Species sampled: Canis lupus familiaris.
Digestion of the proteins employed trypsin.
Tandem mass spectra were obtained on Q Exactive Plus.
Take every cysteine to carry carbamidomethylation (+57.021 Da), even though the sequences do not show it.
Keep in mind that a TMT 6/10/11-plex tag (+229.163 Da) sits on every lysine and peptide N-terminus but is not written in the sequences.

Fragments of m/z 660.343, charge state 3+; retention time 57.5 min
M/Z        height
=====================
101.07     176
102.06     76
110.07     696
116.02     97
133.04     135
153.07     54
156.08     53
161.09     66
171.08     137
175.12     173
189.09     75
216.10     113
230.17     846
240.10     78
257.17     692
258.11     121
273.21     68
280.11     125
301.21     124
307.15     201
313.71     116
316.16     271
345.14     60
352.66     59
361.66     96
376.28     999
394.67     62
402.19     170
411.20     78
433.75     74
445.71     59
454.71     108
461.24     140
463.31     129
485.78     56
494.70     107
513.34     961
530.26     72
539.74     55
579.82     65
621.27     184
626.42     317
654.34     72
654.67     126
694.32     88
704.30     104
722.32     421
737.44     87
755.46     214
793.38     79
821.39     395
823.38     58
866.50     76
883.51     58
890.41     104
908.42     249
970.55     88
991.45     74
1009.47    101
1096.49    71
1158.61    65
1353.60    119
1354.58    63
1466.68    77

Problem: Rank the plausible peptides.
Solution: ACCTVSTSQELHK
Estimated probability: 99%
Next best: n/a

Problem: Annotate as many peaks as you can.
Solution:
m/z 376.28: y_1
m/z 513.34: y_2
m/z 230.17: whole tag
m/z 110.07: immonium H
m/z 257.17: y_2++
m/z 722.32: b_4
m/z 821.39: b_5
m/z 626.42: y_3
m/z 908.42: b_6
m/z 755.46: y_4
m/z 621.27: b_3
m/z 101.07: immonium Q
m/z 461.24: b_2
m/z 171.08: ST-H2O internal
m/z 133.04: immonium C(cam)
m/z 654.67: precursor-NH3+++
m/z 301.21: b_1
m/z 258.11: QE internal
m/z 1353.60: b_10
m/z 313.71: y_3++
m/z 216.10: SQ internal
m/z 890.41: b_6-H2O
m/z 704.30: b_4-H2O
m/z 1009.47: b_7
m/z 694.32: a_4
m/z 970.55: y_6
m/z 240.10: QE-H2O internal
m/z 1466.68: b_11
m/z 866.50: y_5-NH3
m/z 102.06: immonium E
m/z 189.09: ST internal
m/z 433.75: y_5-NH3++
m/z 991.45: b_7-H2O
m/z 654.34: precursor-H2O+++
m/z 1096.49: b_8
m/z 273.21: a_1
m/z 161.09: ST-CO internal
m/z 579.82: y_8++
m/z 345.14: SQE internal
m/z 485.78: y_6++

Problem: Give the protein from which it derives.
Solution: Folate receptor-like domain-containing protein (LOC476816, A0A8C0MV58), residues 66 to 78 (not unique: other genes encoding it, 6).

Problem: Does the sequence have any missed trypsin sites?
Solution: No.

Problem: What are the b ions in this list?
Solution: b1, b2, b3, b4, b5, b6, b7, b8, b10 and b11.

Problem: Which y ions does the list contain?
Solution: y1, y2, y3, y4, y6 and y8.